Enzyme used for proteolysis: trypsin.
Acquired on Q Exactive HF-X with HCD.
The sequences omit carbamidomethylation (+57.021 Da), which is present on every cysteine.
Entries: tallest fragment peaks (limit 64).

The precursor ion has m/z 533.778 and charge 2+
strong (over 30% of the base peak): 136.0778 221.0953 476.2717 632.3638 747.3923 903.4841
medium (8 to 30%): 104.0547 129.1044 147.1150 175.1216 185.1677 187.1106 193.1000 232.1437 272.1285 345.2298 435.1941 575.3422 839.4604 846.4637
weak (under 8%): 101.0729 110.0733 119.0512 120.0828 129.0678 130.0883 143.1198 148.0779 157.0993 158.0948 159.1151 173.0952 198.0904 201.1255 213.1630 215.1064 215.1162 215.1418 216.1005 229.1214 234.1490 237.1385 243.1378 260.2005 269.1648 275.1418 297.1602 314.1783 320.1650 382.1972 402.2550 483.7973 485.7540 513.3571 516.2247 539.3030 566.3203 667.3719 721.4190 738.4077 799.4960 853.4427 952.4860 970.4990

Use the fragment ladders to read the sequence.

Taking the precursor at m/z 533.778 with its charge of 2+, we get a neutral mass of 1065.541 Da.

y ladder as read from the C-terminus, with water plus a proton (19.018) as the base:
y1 175.1216: +156.1038 = R
y2 232.1437: +57.0221 = G
y3 345.2298: +113.0861 = L/I
y4 476.2717: +131.0419 = M
y5 575.3422: +99.0705 = V
y6 632.3638: +57.0216 = G
y7 747.3923: +115.0285 = D
y8 846.4637: +99.0714 = V
y9 903.4841: +57.0204 = G
Last y -> MH+ (whole peptide): 163.06 = Y

b ions, from the N-terminus, starting at a proton (1.007):
b2 221.0953: +220.0880 = tentatively G + Y, order unknown
b3 320.1650: +99.0697 = V
b4 435.1941: +115.0291 = D

Peptide: YGVDGVMIGR | calculated mass: 1065.528 Da. Caveat: nothing in these steps tells L from I.

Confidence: firm
Peak assignments: y(1) = 175.1216, y(2) = 232.1437, y(3) = 345.2298, y(4) = 476.2717, y(5) = 575.3422, y(6) = 632.3638, y(7) = 747.3923, y(8) = 846.4637, y(9) = 903.4841, b(2) = 221.0953, b(3) = 320.1650, b(4) = 435.1941, y(1)-NH3 = 158.0948, y(2)-NH3 = 215.1162, a(2) = 193.1000, internal GV-CO = 129.1044, internal GV = 157.0993, internal VD-CO = 187.1106, internal VD = 215.1064, internal GVD = 272.1285, immonium M = 104.0547, immonium Y = 136.0778